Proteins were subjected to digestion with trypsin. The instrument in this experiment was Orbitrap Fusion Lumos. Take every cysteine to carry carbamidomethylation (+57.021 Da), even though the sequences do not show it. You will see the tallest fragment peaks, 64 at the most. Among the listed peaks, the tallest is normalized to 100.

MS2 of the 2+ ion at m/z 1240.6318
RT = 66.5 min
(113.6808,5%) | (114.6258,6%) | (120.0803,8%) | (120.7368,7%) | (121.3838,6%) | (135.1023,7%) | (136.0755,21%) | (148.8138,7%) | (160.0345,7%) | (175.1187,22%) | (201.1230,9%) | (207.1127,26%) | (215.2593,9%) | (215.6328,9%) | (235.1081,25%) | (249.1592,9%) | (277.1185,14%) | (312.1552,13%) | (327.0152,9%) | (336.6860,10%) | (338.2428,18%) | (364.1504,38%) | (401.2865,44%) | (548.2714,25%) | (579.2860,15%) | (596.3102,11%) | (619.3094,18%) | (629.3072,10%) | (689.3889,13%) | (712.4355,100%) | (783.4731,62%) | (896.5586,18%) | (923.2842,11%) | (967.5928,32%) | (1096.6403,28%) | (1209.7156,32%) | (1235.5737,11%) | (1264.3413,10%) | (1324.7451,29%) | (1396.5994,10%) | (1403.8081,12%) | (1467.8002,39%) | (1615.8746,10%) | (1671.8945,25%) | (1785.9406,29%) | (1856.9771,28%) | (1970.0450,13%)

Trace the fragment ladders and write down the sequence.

Precursor m/z 1240.6318, charge 2+, neutral mass 2479.249 Da.

Starting from water plus a proton (19.018), the y series reads from the C-terminus:
y1 175.1187: +156.1009 = R
y3 401.2865: +226.1678 = a mass that would fit L/I + L/I
y(n) 712.4355: +311.1490 = unidentified residues
y(n) 783.4731: +71.0376 = A
y(n) 896.5586: +113.0855 = L/I
y(n) 967.5928: +71.0342 = A
y(n) 1096.6403: +129.0475 = E
y(n) 1209.7156: +113.0753 = L/I
y(n) 1324.7451: +115.0295 = D
y(n) 1467.8002: +143.0551 = E(+14.02)
y(n) 1671.8945: +204.0943 = a gap that could be F + G
y(n) 1785.9406: +114.0461 = N
y(n) 1856.9771: +71.0365 = A
y(n) 1970.0450: +113.0679 = L/I
Mass difference, last y ion to MH+: 510.21 = unidentified residues

b ions: N-terminus first, starting mass one proton (1.007):
b2 235.1081: +234.1008 = a gap that could be A + Y, or F + S, or H + P
b3 364.1504: +129.0423 = E

Given the precursor mass, the b ion at 364.1504 and the y ion at 1970.0450 break bonds that are 147.07 apart: F

These steps get as far as (234.1008 Da)EFLAN(204.0943 Da)E(me)DLEALA(311.1490 Da)(226.1678 Da)R, leaving the gaps open. Each L may be isoleucine.

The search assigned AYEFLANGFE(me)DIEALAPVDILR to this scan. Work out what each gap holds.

Gap 234.1008 -> AY (234.100)
Gap 204.0943 -> GF (204.090)
Gap 311.1490 -> PVD (311.148)
Gap 226.1678 -> IL (226.168)
The whole peptide comes to 2479.263 Da, against 2479.249 measured.

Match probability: 0.90
Explained peaks: 120.0803 imm F, 136.0755 imm Y, 175.1187 y1, 207.1127 a2, 235.1081 b2, 277.1185 internal-EF, 312.1552 internal-PVD, 364.1504 b3, 401.2865 y3, 712.4355 y6, 783.4731 y7, 896.5586 y8, 967.5928 y9, 1096.6403 y10, 1209.7156 y11, 1324.7451 y12, 1467.8002 y13, 1671.8945 y15, 1785.9406 y16, 1856.9771 y17, 1970.0450 y18